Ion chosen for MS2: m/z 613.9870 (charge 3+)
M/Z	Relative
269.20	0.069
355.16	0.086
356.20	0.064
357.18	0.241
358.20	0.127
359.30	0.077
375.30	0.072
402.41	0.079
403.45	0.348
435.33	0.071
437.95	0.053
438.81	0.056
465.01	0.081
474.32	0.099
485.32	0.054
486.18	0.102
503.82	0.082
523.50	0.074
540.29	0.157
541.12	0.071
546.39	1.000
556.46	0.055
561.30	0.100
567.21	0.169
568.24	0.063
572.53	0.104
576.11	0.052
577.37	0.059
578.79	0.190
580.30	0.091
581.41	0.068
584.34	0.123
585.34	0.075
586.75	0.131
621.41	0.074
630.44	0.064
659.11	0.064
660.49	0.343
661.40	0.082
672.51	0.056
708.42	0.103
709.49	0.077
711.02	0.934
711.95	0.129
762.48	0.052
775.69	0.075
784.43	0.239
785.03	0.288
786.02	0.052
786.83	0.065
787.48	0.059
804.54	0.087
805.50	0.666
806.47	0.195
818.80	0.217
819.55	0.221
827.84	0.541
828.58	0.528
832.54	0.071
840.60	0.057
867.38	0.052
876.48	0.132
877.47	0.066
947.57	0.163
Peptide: ANSFTVSSVAAPSWLHR[Label:13C(6)15N(4)] (confidence 99%)
Modified residues: a heavy SILAC label on R17; Mass error: +4.8 ppm; Matched intensity: 41%; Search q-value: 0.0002; From protein: Vigilin (HDLBP, Q00341); Organism: Homo sapiens; Measured neutral mass: 1838.939 Da; Order not fixed by the main ion series: A1-N2, V6-V9, L15-R17
Assigned peaks:
mz,ion
435.33,y3 +LHR[Label:13C(6)15N(4)]
621.41,y4 +W
708.42,y5 +S
805.50,y6 +P
403.45,y6++
876.48,y7 +A
947.57,y8 +A
660.49,y12++
711.02,y13++ +T
784.43,y14++ +F
827.84,y15++ +S
787.48,y6-H2O
567.21,y10++ or b12++
806.47,y6 isotope
877.47,y7 isotope

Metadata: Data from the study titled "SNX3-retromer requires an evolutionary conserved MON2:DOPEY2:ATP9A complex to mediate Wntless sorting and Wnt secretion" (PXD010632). This sample is of Homo sapiens origin. Experimental condition: strain: RPE-1; material: cell lysate; extract: GFP nanotrap immunoprecipitation; silac channels: GFP (light), GFP-SNX3 (medium), GFP-SNX12 (heavy). The digest was prepared with trypsin. The fragmentation method was CID, and the measurements were made on LTQ Orbitrap Velos. Fragment m/z values are accurate only to about 0.5.